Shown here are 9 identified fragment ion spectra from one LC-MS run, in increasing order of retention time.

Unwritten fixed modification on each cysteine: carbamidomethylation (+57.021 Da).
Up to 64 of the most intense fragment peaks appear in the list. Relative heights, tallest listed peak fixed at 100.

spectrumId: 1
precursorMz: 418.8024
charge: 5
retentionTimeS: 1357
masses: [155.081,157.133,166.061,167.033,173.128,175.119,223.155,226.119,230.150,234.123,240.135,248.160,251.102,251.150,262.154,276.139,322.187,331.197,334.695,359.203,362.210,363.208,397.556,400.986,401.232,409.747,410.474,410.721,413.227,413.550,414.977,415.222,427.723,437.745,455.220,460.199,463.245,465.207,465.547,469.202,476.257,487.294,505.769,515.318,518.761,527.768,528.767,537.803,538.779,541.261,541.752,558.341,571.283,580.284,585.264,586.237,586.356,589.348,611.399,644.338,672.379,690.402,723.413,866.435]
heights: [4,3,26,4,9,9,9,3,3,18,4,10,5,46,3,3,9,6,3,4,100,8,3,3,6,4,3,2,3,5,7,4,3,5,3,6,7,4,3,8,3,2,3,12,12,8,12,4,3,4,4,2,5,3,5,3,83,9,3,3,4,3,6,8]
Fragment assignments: 175.119 -> y1 +R | 334.695 -> y5^2 | 363.208 -> y6^2 +G | 427.723 -> y7^2 +E | 463.245 -> y8^2 +A | 527.768 -> y9^2 +E | 469.202 -> b8^2 | 518.761 -> y9-18^2 | 226.119 -> b2-17 | 460.199 -> b8-18^2
Proposed sequence: NKHPDEDTVEAEGHEVKR, high, 90%
Theoretical neutral mass: 2088.9825 Da
Precursor mass error: -3.3 ppm
Cleavages seen: 7 of 17
Looks chimeric with: IHAGPITK (2+, m/z 418.75): 248.160 -> y2 | 251.150 -> b2 | 322.187 -> b3 | 476.257 -> b5 | 515.318 -> y5 | 586.356 -> y6 | 589.348 -> b6 | 723.413 -> y7

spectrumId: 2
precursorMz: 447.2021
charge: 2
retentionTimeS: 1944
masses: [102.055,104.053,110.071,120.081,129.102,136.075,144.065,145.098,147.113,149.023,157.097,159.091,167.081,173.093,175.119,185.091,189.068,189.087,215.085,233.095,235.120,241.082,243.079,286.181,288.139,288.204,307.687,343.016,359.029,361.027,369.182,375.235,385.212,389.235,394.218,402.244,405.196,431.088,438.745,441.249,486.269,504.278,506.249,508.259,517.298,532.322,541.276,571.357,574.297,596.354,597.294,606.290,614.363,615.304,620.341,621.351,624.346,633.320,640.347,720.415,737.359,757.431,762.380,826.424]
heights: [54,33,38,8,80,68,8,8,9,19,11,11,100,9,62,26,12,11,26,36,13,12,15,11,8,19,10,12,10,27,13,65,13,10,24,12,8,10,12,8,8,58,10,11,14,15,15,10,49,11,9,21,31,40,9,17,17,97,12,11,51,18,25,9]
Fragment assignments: 175.119 -> y1 +R | 288.204 -> y2 +I | 375.235 -> y3 +S | 504.278 -> y4 +E | 633.320 -> y5 +E | 486.269 -> y4-18 | 615.304 -> y5-18 | 243.079 -> b2-18 | 102.055 -> a1 | 233.095 -> a2 | 104.053 -> M immonium
Proposed sequence: EMEESIR, very high, 99%
Theoretical neutral mass: 892.3960 Da
Precursor mass error: -7.1 ppm
Cleavages seen: 5 of 6

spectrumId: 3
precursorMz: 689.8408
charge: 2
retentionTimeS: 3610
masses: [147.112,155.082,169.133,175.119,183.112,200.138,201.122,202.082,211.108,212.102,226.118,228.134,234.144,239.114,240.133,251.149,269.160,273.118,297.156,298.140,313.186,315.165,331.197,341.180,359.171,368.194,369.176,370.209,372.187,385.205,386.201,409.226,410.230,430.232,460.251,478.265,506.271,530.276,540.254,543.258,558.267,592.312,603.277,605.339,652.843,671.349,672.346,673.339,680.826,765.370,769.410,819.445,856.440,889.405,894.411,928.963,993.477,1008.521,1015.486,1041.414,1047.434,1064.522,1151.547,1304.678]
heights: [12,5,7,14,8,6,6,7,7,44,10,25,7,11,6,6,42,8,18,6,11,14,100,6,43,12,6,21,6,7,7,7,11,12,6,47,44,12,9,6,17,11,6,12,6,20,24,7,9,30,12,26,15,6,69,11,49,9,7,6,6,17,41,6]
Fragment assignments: 175.119 -> y1 +R | 506.271 -> y4 +PYA | 605.339 -> y5 +V | 765.370 -> y6 +C | 894.411 -> y7 +E | 993.477 -> y8 +V | 1064.522 -> y9 +A | 1151.547 -> y10 +S | 228.134 -> b2 +LN | 315.165 -> b3 +S | 386.201 -> b4 +A | 211.108 -> b2-17 | 297.156 -> b3-18 | 298.140 -> b3-17 | 368.194 -> b4-18 | 369.176 -> b4-17 | 200.138 -> a2 | 273.118 -> NSA internal | 372.187 -> NSAV internal
Proposed sequence: LNSAVECVPYAR, very high, 99%
Theoretical neutral mass: 1377.6711 Da
Precursor mass error: -2.9 ppm
Cleavages seen: 8 of 11

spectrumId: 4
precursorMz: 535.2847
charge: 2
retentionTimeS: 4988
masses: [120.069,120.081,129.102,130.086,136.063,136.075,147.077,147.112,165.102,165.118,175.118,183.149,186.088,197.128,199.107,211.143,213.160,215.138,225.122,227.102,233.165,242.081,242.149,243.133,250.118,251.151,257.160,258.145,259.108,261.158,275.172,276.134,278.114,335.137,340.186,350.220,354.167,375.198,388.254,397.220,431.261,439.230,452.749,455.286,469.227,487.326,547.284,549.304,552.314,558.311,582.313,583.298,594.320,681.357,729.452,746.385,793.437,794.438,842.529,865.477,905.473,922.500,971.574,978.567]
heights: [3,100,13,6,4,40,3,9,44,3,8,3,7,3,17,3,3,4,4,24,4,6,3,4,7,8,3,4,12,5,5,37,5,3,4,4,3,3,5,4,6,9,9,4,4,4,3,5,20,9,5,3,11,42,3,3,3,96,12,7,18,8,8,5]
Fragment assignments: 175.118 -> y1 +R | 439.230 -> y3 +TY | 552.314 -> y4 +L | 681.357 -> y5 +E | 794.438 -> y6 +L | 922.500 -> y7 +Q | 276.134 -> b2 +FQ | 905.473 -> y7-17 | 452.749 -> y7-18^2 | 259.108 -> b2-17 | 197.128 -> LT-18 internal | 215.138 -> LT internal | 225.122 -> LE-18 internal | 242.149 -> QL internal | 243.133 -> LE internal | 120.081 -> F immonium | 136.075 -> Y immonium
Proposed sequence: FQLELTYR, very high, 99%
Theoretical neutral mass: 1068.5604 Da
Precursor mass error: -5.2 ppm
Cleavages seen: 6 of 7
Looks chimeric with: GGYVLHIGTIYGNLK (3+, m/z 535.63): 147.112 -> y1 | 278.114 -> b3 | 431.261 -> y4 | 594.320 -> y5 | 865.477 -> y8 | 978.567 -> y9

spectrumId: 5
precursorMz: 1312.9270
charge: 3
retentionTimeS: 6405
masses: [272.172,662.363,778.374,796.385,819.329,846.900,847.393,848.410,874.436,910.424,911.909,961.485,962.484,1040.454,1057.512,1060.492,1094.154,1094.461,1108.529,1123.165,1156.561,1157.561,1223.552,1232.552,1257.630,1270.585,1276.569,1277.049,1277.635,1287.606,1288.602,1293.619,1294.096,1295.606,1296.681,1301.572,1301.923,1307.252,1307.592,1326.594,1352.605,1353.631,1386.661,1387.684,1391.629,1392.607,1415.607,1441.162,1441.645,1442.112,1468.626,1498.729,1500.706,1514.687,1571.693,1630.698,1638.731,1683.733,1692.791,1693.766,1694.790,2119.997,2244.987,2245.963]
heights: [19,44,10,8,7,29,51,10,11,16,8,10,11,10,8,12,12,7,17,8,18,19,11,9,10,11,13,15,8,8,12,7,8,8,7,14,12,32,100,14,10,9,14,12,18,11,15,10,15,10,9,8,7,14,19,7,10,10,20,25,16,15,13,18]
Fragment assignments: 272.172 -> y2 +PR | 662.363 -> y6 | 874.436 -> y8 +PD | 961.485 -> y9 +S | 1108.529 -> y10 +F | 1223.552 -> y11 +D | 1352.605 -> y12 +E | 1692.791 -> y15 +PKD | 846.900 -> y15^2 | 1040.454 -> y18^2 +EEE | 796.385 -> b7 | 910.424 -> b8 +N | 1057.512 -> b9 +F | 1156.561 -> b10 +V | 1287.606 -> b11 +M | 1386.661 -> b12 +V | 1500.706 -> b13 +N | 2244.987 -> b19 | 1630.698 -> y28-18^2 | 778.374 -> b7-18 | 1270.585 -> b11-17 | 1571.693 -> b27-18^2 | 1307.252 -> p-17^3 | 962.484 -> y9+i | 1157.561 -> b10+i | 1288.602 -> b11+i | 1307.592 -> p-17^3+i
Proposed sequence: EISELSHNFVMVNLEDEEEPKDEDFSPDGGYIPR, high, 90%
Theoretical neutral mass: 3935.7684 Da
Precursor mass error: -2.3 ppm
Cleavages seen: 16 of 33

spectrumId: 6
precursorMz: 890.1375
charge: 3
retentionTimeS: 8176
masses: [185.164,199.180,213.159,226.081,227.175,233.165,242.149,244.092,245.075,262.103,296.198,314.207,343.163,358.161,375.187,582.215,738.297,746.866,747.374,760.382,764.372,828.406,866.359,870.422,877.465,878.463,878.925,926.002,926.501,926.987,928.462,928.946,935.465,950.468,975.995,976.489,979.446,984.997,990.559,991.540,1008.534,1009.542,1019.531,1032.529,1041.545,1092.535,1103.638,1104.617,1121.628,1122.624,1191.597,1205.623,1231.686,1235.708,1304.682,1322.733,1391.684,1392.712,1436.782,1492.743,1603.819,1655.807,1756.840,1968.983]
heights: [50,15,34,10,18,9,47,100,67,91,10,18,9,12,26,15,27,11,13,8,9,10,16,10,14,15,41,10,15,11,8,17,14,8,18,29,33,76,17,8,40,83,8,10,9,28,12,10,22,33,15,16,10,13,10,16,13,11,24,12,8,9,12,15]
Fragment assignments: 262.103 -> y2 +QD | 375.187 -> y3 +L | 213.159 -> b2 +IV | 314.207 -> b3 +T | 764.372 -> b7 | 877.465 -> b8 +L | 990.559 -> b9 +L | 1103.638 -> b10 +L | 1231.686 -> b11 +Q | 1968.983 -> b18 | 984.997 -> b18^2 | 1041.545 -> b19^2 +I | 244.092 -> y2-18 | 245.075 -> y2-17 | 358.161 -> y3-17 | 1008.534 -> y18-18^2 | 296.198 -> b3-18 | 975.995 -> b18-18^2 | 976.489 -> b18-17^2 | 1032.529 -> b19-18^2 | 185.164 -> a2 | 199.180 -> LL-28 internal | 227.175 -> LL internal | 242.149 -> LQ internal | 878.463 -> b8+i
Proposed sequence: IVTYTGELLLQGVHDDVDIVLLQD, high, 90%
Theoretical neutral mass: 2667.4007 Da
Precursor mass error: -3.8 ppm
Cleavages seen: 11 of 23

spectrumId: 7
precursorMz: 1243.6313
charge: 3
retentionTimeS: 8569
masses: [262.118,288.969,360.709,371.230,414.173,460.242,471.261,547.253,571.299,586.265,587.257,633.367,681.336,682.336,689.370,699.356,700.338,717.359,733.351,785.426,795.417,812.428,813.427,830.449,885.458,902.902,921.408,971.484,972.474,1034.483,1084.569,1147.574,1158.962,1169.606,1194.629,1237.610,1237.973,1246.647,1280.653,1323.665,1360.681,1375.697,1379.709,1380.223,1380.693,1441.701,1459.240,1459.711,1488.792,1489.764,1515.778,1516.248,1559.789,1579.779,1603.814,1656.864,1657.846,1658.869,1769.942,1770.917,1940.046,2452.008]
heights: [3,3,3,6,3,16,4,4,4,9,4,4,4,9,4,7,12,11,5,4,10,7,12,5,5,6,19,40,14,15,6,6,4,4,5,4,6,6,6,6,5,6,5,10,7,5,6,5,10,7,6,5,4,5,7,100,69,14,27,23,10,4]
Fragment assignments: 460.242 -> y4 | 971.484 -> y9 | 1084.569 -> y10 +I | 1488.792 -> y13 +KYL | 1603.814 -> y14 +D | 1280.653 -> y22^2 | 1579.779 -> y27^2 | 371.230 -> b3 +EKI | 571.299 -> b5 +EA | 700.338 -> b6 +E | 813.427 -> b7 +L | 1169.606 -> b10 +QDI | 1379.709 -> b23^2 | 682.336 -> b6-18 | 795.417 -> b7-18 | 1237.610 -> p-18^3 | 1237.973 -> p-17^3 | 1380.223 -> b23^2+i
Proposed sequence: EKIEAELQDICNDVLELLDKYLIPNATQPESK, high, 90%
Theoretical neutral mass: 3727.8866 Da
Precursor mass error: -3.9 ppm
Cleavages seen: 10 of 31

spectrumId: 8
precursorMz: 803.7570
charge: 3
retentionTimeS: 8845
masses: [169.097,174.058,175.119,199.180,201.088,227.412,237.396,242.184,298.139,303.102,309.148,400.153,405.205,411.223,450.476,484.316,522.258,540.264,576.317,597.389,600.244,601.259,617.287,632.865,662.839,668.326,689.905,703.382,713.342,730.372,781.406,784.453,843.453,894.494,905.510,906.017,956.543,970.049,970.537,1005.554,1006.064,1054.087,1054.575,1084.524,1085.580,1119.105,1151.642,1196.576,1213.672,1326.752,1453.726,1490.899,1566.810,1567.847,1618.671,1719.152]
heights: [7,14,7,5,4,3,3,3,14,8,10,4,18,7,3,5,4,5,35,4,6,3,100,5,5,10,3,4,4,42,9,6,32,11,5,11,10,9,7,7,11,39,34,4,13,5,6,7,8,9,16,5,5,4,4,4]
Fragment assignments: 175.119 -> y1 +R | 405.205 -> y3 +TE | 617.287 -> y5 +PD | 309.148 -> y5^2 | 730.372 -> y6 +L | 843.453 -> y7 +L | 956.543 -> y8 +L | 1085.580 -> y9 +E | 1213.672 -> y10 +K | 1326.752 -> y11 +L | 784.453 -> y13^2 +QI | 905.510 -> y15^2 +LE | 970.049 -> y16^2 +E | 1005.554 -> y17^2 +A | 1054.087 -> y18^2 +P | 174.058 -> b1 +[Acetyl]-M | 303.102 -> b2 +E | 400.153 -> b3 +P | 600.244 -> b5 +AE | 1196.576 -> b10 | 662.839 -> b11^2 +K | 1453.726 -> b12 +E | 1566.810 -> b13 +L | 713.342 -> y6-17 | 169.097 -> PA internal | 201.088 -> AE internal | 242.184 -> LK internal | 298.139 -> EPA internal | 411.223 -> PAEL internal | 484.316 -> ILKE internal | 540.264 -> PAELE internal | 668.326 -> PAELEQ internal
Proposed sequence: [Acetyl]-MEPAELEQILKELLLPDTER, very high, 99%
Theoretical neutral mass: 2408.2509 Da
Precursor mass error: -0.7 ppm
Cleavages seen: 15 of 19

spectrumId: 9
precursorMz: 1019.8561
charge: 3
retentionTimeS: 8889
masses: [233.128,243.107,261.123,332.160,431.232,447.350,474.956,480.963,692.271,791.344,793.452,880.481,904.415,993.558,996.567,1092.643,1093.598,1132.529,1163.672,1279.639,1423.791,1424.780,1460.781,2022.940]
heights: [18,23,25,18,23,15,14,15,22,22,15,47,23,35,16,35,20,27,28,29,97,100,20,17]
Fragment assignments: 793.452 -> y7 | 880.481 -> y8 +S | 993.558 -> y9 +L | 1092.643 -> y10 +V | 1163.672 -> y11 +A | 1423.791 -> y13 +PY | 692.271 -> b6 | 791.344 -> b7 +V | 904.415 -> b8 +L | 1132.529 -> b10 +DL | 233.128 -> PY-28 internal | 261.123 -> PY internal | 332.160 -> PYA internal | 431.232 -> PYAV internal
Proposed sequence: IASCMEVLDLFLNQPYAVLSSFVLAEK, high, 90%
Theoretical neutral mass: 3056.5603 Da
Precursor mass error: -4.5 ppm
Cleavages seen: 10 of 26

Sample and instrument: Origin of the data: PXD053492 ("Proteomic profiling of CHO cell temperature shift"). The origin of the sample is Cricetulus griseus. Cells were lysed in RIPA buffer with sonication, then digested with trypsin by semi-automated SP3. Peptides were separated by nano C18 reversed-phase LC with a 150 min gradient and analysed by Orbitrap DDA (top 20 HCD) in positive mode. Conditions of this sample: strain: CHO-K1 (monoclonal antibody producing); material: cells; medium: SFM-II; treatment: 37 °C (no shift). The peptides come from proteins digested with trypsin. Instrument: Orbitrap Eclipse; fragmentation: HCD.